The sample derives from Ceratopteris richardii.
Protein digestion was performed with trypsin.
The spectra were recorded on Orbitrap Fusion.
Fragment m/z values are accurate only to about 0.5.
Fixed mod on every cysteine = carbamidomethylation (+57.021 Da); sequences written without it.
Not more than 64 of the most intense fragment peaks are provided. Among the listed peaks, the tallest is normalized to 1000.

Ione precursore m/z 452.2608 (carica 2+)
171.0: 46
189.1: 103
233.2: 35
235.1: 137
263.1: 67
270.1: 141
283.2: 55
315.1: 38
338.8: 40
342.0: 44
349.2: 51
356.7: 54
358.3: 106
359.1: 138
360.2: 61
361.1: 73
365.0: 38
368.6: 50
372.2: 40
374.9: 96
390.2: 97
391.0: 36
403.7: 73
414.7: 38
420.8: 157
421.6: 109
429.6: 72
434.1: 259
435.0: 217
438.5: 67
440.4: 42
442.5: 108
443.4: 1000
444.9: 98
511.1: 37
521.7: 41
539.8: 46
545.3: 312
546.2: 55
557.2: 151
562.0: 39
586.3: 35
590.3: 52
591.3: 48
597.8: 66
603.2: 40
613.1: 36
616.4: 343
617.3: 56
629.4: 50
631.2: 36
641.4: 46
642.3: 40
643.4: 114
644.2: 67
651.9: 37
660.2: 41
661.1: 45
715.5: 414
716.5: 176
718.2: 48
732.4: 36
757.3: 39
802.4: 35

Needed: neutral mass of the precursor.
The m/z less the proton mass (1.00728), all multiplied by 2, is 902.507 Da.

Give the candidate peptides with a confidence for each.
  TSVAGIVEK, probability 0.99

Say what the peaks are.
{"171.0": "b(2)-H2O", "189.1": "b(2)", "270.1": "b(3)-H2O", "358.3": "y(7)++ or y(3)-NH3", "359.1": "b(4)", "443.4": "precursor-H2O++", "545.3": "y(5)", "546.2": "y(5) M+1", "616.4": "y(6)", "617.3": "y(6) M+1", "715.5": "y(7)", "716.5": "y(7) M+1", "757.3": "b(8)", "802.4": "y(8)"}

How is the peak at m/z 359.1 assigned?
Ion: b(4). m/z: 359.1. Corresponds to the first 4 residues (TSVA), charge 1+.